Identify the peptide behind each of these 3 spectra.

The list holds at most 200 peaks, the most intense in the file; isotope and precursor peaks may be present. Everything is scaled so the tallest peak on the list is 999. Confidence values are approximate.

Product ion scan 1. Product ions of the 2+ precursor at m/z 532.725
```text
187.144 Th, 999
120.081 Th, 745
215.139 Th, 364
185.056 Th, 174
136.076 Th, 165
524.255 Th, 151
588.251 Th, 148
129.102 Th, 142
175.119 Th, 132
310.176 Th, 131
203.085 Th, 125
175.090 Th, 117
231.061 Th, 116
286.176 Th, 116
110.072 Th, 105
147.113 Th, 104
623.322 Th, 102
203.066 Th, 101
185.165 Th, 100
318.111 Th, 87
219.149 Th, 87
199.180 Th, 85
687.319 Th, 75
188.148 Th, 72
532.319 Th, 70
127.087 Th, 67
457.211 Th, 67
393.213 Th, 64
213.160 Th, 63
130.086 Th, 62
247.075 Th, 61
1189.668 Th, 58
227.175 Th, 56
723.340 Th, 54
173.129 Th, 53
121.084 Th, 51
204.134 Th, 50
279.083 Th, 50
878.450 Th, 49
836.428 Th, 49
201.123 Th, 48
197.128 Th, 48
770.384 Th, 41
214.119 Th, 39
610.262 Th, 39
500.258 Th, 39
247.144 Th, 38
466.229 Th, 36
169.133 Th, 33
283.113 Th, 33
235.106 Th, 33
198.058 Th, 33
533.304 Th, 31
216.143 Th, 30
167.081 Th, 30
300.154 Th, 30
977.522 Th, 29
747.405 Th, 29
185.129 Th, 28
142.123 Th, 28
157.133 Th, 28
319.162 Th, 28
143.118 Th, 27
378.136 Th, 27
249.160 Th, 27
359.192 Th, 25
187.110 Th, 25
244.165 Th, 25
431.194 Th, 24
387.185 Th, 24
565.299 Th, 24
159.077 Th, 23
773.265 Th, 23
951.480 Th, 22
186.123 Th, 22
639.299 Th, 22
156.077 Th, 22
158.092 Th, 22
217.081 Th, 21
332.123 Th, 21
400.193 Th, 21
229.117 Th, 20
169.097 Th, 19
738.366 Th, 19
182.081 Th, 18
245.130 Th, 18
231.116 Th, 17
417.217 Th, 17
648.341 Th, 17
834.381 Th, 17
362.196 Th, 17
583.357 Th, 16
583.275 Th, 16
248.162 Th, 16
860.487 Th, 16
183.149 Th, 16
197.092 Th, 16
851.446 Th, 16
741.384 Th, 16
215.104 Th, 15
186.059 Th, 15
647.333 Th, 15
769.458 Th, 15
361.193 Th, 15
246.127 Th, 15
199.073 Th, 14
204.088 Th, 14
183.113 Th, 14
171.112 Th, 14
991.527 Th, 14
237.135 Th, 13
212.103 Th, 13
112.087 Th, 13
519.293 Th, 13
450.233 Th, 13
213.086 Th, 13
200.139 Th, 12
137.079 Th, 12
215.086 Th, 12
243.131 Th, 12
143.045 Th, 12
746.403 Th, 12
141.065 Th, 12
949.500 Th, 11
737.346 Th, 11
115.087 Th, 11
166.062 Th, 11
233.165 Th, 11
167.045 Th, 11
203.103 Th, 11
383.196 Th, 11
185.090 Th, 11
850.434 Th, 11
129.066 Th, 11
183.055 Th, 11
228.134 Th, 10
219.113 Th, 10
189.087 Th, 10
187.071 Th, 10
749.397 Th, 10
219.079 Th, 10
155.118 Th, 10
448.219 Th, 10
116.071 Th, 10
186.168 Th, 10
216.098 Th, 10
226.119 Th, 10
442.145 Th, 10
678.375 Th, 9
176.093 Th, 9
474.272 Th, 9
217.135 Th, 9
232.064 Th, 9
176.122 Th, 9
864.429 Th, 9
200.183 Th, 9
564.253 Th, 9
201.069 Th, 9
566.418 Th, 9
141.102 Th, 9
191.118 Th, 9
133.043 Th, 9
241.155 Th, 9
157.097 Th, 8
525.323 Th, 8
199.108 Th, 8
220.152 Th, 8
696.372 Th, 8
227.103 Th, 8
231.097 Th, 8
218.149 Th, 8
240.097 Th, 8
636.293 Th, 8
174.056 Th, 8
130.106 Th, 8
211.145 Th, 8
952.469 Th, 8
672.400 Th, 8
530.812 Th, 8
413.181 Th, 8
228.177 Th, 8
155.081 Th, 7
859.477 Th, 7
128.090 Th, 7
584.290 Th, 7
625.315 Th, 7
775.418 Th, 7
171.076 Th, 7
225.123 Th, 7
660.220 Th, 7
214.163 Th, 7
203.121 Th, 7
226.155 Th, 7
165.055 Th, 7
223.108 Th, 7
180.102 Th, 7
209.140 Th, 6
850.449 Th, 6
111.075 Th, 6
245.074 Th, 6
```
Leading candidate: DDFVMM[Oxidation]YK
ID confidence: 95%
Lower-ranked matches: -
Annotation: 120.081 immonium F, 136.076 immonium Y, 524.255 y4-CH4SO, 588.251 y4, 129.102 y1-H2O, 310.176 y2, 231.061 b2, 147.113 y1, 623.322 y5-CH4SO, 203.066 a2, 687.319 y5, 457.211 y3, 393.213 y3-CH4SO, 130.086 y1-NH3, 121.084 immonium F iso1, 770.384 y6-CH4SO, 834.381 y6, 137.079 immonium Y iso1, 442.145 internal MM[Oxidation]Y, 232.064 b2 iso1, 130.106 y1-H2O iso1

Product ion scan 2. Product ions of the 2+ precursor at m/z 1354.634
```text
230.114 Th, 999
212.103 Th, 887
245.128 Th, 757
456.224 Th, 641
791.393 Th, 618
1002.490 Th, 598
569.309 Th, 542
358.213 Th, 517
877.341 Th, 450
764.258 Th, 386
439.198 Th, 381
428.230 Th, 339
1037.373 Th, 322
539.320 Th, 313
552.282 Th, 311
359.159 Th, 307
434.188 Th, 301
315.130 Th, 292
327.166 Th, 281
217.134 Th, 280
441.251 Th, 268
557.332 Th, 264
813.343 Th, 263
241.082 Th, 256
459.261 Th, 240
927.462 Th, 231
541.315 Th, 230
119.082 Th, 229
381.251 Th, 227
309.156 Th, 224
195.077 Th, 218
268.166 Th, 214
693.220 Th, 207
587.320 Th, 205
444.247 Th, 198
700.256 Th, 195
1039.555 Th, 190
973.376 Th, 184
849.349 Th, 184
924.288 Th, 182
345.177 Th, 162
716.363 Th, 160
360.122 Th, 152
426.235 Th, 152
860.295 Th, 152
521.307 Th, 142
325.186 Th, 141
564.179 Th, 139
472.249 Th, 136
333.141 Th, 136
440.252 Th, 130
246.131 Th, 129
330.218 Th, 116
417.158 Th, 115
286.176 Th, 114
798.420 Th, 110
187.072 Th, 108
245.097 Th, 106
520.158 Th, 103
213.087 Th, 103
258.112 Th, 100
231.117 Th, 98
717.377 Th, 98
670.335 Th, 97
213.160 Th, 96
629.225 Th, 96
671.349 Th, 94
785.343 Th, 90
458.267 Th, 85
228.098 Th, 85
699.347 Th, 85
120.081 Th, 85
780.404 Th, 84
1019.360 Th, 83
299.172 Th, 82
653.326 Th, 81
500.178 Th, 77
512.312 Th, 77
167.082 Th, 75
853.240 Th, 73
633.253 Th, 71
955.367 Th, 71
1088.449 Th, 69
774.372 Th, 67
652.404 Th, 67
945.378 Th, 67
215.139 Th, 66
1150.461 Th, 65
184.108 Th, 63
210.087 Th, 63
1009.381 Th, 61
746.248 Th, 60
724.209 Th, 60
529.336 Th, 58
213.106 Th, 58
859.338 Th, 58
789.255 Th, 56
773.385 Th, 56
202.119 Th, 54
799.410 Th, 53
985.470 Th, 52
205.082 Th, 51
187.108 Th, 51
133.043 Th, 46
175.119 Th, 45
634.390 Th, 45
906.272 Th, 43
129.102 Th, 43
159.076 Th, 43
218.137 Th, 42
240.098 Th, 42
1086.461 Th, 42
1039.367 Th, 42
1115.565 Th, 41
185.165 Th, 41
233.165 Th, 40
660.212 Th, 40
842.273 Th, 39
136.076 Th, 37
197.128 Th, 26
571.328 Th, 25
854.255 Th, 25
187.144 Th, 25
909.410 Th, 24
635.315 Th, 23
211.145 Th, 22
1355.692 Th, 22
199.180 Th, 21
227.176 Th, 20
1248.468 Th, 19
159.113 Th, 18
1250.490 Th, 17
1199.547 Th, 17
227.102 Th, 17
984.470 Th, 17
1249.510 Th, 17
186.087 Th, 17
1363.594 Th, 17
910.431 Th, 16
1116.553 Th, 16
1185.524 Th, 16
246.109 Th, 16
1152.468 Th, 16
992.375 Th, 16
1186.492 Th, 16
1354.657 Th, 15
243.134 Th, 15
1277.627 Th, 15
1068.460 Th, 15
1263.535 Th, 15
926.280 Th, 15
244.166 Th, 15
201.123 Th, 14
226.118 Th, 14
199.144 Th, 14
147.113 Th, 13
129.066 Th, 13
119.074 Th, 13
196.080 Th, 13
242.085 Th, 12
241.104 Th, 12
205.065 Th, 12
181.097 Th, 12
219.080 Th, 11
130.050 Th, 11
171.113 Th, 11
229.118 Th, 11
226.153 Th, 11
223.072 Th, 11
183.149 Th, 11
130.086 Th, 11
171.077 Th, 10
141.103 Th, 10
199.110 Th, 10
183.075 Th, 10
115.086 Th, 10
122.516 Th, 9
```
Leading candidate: GTSVVLIC[Carbamidomethyl]PM[Oxidation]DGM[Oxidation]EAIPNPFITQEG
ID confidence: 90%
Lower-ranked matches: -
Annotation: 456.224 internal PNPF, 791.393 y7, 1002.490 y9, 569.309 internal PNPFI, 358.213 internal PFI, 539.320 b6-H2O, 359.159 internal TQE, 434.188 y4, 315.130 y3-H2O, 327.166 b4-H2O, 557.332 b6, 459.261 internal PFIT, 309.156 internal PNP, 268.166 internal SVV-H2O, 693.220 internal PM[Oxidation]DGM[Oxidation]E, 587.320 internal PFITQ, 444.247 b5, 345.177 b4, 716.363 internal PFITQE, 360.122 internal PM[Oxidation]D, 426.235 b5-H2O, 325.186 internal IPN, 564.179 internal PM[Oxidation]DGM[Oxidation], 333.141 y3, 417.158 y4-NH3, 286.176 internal SVV, 187.072 y2-H2O, 228.098 b3-H2O, 120.081 immonium F, 774.372 y7-NH3, 652.404 b7-H2O, 529.336 a6, 773.385 y7-H2O, 985.470 y9-NH3, 205.082 y2, 133.043 immonium C(cam), 159.076 b2, 1115.565 y10, 246.109 b3

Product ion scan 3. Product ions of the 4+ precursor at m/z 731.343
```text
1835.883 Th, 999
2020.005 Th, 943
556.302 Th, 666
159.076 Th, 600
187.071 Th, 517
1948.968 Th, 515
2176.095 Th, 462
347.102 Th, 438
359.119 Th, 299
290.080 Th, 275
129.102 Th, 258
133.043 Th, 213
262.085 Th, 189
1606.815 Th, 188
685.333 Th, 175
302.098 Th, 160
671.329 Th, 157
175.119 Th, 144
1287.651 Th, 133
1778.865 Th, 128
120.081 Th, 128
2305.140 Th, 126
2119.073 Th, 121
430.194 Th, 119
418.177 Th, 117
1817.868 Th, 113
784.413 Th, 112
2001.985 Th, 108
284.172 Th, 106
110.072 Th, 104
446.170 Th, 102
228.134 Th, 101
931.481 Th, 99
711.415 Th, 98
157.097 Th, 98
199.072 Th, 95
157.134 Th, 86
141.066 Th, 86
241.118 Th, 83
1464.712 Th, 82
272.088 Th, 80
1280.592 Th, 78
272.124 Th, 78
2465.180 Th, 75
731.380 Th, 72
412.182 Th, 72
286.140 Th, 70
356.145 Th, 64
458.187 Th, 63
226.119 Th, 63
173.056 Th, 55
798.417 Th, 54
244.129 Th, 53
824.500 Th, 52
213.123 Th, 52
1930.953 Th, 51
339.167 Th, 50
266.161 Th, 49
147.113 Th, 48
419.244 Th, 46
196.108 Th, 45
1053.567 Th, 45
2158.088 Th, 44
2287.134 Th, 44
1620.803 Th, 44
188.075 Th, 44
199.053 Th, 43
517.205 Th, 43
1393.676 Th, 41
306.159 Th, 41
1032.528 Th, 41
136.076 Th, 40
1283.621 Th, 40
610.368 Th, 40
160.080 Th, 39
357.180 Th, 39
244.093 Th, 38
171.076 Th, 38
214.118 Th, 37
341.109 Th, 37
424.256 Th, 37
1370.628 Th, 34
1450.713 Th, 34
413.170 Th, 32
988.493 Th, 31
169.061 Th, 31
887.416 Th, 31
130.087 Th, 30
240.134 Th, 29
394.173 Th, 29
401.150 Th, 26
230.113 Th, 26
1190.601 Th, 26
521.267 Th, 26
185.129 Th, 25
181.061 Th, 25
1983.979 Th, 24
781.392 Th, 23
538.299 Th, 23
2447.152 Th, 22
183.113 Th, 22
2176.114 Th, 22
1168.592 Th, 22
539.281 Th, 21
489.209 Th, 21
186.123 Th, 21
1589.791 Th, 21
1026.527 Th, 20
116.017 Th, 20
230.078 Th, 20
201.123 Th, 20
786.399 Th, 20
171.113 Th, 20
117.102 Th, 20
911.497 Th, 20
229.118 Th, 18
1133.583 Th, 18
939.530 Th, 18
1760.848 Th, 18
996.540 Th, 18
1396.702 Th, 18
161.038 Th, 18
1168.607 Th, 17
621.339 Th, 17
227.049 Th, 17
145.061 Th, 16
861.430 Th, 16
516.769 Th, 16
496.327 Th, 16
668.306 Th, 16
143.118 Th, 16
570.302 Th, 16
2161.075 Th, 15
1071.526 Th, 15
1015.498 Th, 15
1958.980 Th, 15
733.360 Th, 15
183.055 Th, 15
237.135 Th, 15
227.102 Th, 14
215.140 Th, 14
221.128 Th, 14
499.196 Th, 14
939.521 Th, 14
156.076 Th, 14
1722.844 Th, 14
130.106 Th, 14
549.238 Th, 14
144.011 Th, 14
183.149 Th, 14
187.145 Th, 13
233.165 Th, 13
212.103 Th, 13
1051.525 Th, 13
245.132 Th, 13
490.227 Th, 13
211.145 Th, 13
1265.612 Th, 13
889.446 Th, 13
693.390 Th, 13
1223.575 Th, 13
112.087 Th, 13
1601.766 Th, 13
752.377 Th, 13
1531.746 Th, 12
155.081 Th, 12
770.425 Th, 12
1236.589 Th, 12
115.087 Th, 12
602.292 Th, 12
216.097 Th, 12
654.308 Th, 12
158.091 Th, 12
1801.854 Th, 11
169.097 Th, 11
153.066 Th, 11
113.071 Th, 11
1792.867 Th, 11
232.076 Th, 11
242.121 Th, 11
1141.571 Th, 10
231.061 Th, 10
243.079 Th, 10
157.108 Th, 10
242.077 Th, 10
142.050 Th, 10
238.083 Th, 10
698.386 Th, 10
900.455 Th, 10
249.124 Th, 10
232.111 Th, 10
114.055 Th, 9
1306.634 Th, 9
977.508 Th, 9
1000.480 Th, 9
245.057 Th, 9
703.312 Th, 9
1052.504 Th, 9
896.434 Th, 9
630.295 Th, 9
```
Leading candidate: DADGVC[Carbamidomethyl]EGVAIGGDRYPGTTFIDHLMR
ID confidence: 99%
Lower-ranked matches: -
Annotation: 1835.883 y16, 2020.005 y18, 556.302 y4, 159.076 a2, 187.071 b2, 1948.968 y17, 2176.095 y20, 347.102 internal C[Carbamidomethyl]EG, 359.119 b4, 290.080 internal C[Carbamidomethyl]E, 129.102 internal GV-CO, 133.043 immonium C(cam), 262.085 internal C[Carbamidomethyl]E-CO, 1606.815 y13, 302.098 b3, 671.329 y5, 175.119 y1, 1287.651 y11, 1778.865 y15, 120.081 immonium F, 2305.140 y21, 2119.073 y19, 430.194 a5, 1817.868 y16-H2O, 784.413 y6, 2001.985 y18-H2O, 110.072 immonium H, 446.170 internal GVC[Carbamidomethyl]E, 228.134 internal GVA, 931.481 y7, 157.097 internal GV, 157.134 internal AI-CO, 272.124 internal DGV, 2465.180 y22, 286.140 internal EGV, 458.187 b5, 173.056 internal DG, 1930.953 y17-H2O, 419.244 y3, 2158.088 y20-H2O, 2287.134 y21-H2O, 188.075 b2 iso1, 306.159 y2, 1032.528 y8, 136.076 immonium Y, 160.080 a2 iso1, 357.180 internal EGVA, 244.093 internal ADG, 341.109 b4-H2O, 1450.713 y12, 169.061 b2-H2O, 1190.601 y10, 185.129 internal AI, 2447.152 y22-H2O, 539.281 y4-NH3, 1589.791 y13-NH3, 230.078 internal GGD, 201.123 internal ID-CO, 171.113 internal VA, 229.118 internal ID, 1133.583 y9, 1760.848 y15-H2O, 145.061 internal DG-CO, 861.430 y14++, 516.769 y8++, 143.118 internal VA-CO, 1015.498 y8-NH3, 221.128 internal TF-CO, 130.106 internal GV-CO iso1, 1051.525 y19-NH3++, 245.132 internal LM, 112.087 immonium R-NH3, 155.081 internal PG, 654.308 y5-NH3, 158.091 y1-NH3, 157.108 y1-H2O, 249.124 internal TF

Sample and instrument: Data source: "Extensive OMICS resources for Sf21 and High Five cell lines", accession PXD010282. Organisms in this study: Spodoptera frugiperda and Trichoplusia ni. Proteolysis was carried out with trypsin. Multiply charged fragments may be listed at their singly charged m/z, since the data were charge-deconvoluted.